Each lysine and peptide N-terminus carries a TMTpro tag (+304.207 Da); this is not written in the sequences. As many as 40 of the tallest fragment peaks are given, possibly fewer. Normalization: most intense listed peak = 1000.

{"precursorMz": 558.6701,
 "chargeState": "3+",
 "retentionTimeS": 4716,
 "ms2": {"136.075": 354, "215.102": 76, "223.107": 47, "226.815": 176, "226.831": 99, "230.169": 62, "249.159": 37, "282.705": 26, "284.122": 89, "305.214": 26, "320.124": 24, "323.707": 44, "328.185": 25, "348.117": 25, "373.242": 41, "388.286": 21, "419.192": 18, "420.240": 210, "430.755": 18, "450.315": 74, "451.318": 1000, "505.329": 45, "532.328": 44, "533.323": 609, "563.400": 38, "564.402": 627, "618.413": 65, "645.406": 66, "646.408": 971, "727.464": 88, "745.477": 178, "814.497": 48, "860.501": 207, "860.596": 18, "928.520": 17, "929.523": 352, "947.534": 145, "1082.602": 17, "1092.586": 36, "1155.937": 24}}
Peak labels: 451.318 [y1 +K] | 564.402 [y2 +I] | 282.705 [y2^2+] | 727.464 [y3 +Y] | 814.497 [y4 +S] | 929.523 [y5 +D] | 420.240 [b1 +D] | 533.323 [b2 +L] | 646.408 [b3 +I] | 745.477 [b4 +V] | 860.501 [b5 +D] | 947.534 [b6 +S] | 1092.586 [b7-H2O] | 505.329 [a2] | 618.413 [a3] | 215.102 [internal-VD] | 328.185 [internal-IVD] | 136.075 [imm(Y)] | 305.214 [tag ion]
Top candidate: DLIVDSYIK, confident, 99%
Mods: only the fixed ones; Chemical formula: C65[13C]14H130N12[15N]4O22; Theoretical neutral mass: 1672.9897 Da; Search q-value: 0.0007; Observed mass: 1672.988 Da

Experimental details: Protease used: trypsin. MS used: Orbitrap Fusion Lumos.